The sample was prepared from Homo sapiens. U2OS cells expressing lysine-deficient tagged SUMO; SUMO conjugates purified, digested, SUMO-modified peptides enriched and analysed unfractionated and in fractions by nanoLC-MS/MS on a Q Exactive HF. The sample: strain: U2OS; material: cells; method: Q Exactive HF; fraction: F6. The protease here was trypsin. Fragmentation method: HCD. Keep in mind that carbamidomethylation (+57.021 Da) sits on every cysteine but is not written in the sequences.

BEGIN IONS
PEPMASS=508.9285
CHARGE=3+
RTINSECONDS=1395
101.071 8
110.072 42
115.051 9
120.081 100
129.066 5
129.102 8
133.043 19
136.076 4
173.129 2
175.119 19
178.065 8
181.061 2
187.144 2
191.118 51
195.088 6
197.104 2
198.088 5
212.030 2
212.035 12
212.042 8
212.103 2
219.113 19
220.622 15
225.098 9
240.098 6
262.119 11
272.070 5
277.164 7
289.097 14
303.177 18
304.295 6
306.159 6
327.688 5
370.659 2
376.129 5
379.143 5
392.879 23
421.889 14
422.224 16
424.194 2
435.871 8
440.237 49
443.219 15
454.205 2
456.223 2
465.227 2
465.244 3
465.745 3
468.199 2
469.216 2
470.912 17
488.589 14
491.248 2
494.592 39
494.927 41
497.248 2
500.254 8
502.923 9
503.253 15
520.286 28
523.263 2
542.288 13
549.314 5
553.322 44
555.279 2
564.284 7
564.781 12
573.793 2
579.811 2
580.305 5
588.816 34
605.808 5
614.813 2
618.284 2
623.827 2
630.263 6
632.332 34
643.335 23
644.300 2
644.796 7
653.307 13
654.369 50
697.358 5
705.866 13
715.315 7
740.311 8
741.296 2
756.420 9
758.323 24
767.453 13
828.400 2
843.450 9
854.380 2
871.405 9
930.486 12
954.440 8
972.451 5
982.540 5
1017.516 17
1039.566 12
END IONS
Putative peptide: [Carbamyl]-AFSHGSQLTLHQR, near certain
Formula: C65H101N23O20; Theoretical neutral mass: 1523.7593 Da; Mass error: +2.8 ppm; Intensity explained: 59%; Backbone bonds with an ion: 12 of 12; Measured neutral mass: 1523.764 Da; Residues whose order the peaks leave open: none
Peak annotations: {"120.081": "imm. F", "654.369": "y(5)", "440.237": "y(3)", "553.322": "y(4)", "110.072": "imm. H", "588.816": "y(10)++", "632.332": "y(11)++", "520.286": "y(9)++", "758.323": "b(7)", "392.879": "y(10)+++", "175.119": "y(1)", "303.177": "y(2)", "470.912": "y(12)+++", "422.224": "y(3)-H2O", "220.622": "y(3)++", "503.253": "precursor-NH3+++", "421.889": "y(11)+++", "705.866": "y(12)++", "767.453": "y(6)", "1039.566": "y(9)", "262.119": "b(2)", "225.098": "internal SH", "502.923": "precursor-H2O+++", "871.405": "b(8)", "115.051": "b(1)", "740.311": "b(7)-H2O", "101.071": "imm. Q", "954.440": "b(9)-H2O", "277.164": "y(4)++", "630.263": "b(6)", "195.088": "internal HG", "580.305": "y(10)-NH3++", "327.688": "y(5)++", "972.451": "b(9)", "697.358": "y(12)-NH3++", "982.540": "y(8)", "579.811": "y(10)-H2O++", "370.659": "b(7)-H2O++", "741.296": "b(7)-NH3", "197.104": "internal SH-CO", "468.199": "b(4)-H2O", "854.380": "b(8)-NH3"}
Probable second peptide in the scan: AFCQSSSLTVHMR/3 at m/z 508.58, with b(2) 219.113, y(2) 306.159, b(3) 379.143, y(3) 443.219, y(4) 542.288, y(5) 643.335, y(6) 756.420, y(7) 843.450, y(8) 930.486, y(9) 1017.516